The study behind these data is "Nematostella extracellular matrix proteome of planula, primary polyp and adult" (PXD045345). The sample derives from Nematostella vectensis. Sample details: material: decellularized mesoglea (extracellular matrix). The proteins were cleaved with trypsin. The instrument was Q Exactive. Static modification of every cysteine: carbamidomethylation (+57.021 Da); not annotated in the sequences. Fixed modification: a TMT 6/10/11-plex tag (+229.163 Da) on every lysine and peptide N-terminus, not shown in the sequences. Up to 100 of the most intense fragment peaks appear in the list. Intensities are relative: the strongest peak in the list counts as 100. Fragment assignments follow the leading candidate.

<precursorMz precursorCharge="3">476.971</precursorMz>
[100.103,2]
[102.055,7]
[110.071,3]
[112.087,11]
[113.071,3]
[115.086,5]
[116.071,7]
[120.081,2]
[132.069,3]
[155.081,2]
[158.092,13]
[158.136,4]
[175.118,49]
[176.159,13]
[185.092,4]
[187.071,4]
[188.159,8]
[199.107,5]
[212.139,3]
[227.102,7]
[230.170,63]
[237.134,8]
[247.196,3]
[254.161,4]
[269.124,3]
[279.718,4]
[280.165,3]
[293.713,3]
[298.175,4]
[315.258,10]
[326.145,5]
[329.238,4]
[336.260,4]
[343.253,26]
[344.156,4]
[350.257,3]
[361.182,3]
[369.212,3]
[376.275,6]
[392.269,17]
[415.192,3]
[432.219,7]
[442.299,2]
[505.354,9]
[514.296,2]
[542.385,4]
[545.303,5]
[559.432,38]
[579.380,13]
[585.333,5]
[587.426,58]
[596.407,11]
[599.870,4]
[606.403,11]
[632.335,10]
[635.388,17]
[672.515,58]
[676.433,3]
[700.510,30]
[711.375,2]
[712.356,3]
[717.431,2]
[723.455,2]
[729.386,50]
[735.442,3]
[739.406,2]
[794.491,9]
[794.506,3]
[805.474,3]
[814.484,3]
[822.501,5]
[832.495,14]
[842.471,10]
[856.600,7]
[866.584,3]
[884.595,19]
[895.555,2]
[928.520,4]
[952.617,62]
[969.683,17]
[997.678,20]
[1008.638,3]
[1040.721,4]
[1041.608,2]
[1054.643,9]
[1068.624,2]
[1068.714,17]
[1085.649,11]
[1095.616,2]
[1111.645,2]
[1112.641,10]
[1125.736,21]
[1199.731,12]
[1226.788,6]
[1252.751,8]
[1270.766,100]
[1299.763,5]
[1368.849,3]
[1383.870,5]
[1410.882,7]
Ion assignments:
m/z 175.118: y1 +R
m/z 361.182: y3 +GE
m/z 432.219: y4 +A
m/z 545.303: y5 +L
m/z 632.335: y6 +S
m/z 729.386: y7 +P
m/z 842.471: y8 +I
m/z 587.426: b1 +K
m/z 700.510: b2 +I
m/z 884.595: b4 +PS
m/z 997.678: b5 +L
m/z 1068.714: b6 +A
m/z 1125.736: b7 +G
m/z 158.092: y1-17
m/z 344.156: y3-17
m/z 415.192: y4-17
m/z 711.375: y7-18
m/z 712.356: y7-17
m/z 866.584: b4-18
m/z 559.432: a1
m/z 672.515: a2
m/z 856.600: a4
m/z 969.683: a5
m/z 1040.721: a6
m/z 280.165: internal-IPS-18
m/z 298.175: internal-IPS
m/z 369.212: internal-PSLA
m/z 102.055: imm E
m/z 112.087: imm R-17
m/z 230.170: tag ion
Shortlist:
  KIPSLAGER 99%
Modified residues: only the fixed ones
Elemental formula: C58[13C]8H115N15[15N]2O17
Monoisotopic mass: 1427.8866 Da
Matched intensity: 49%
Cleavages seen: 8 of 8
Source protein: HMG box domain-containing protein (NEMVEDRAFT_v1g185184, A7S3C7)
Residues: 173-181
Order not shown by the fragments: none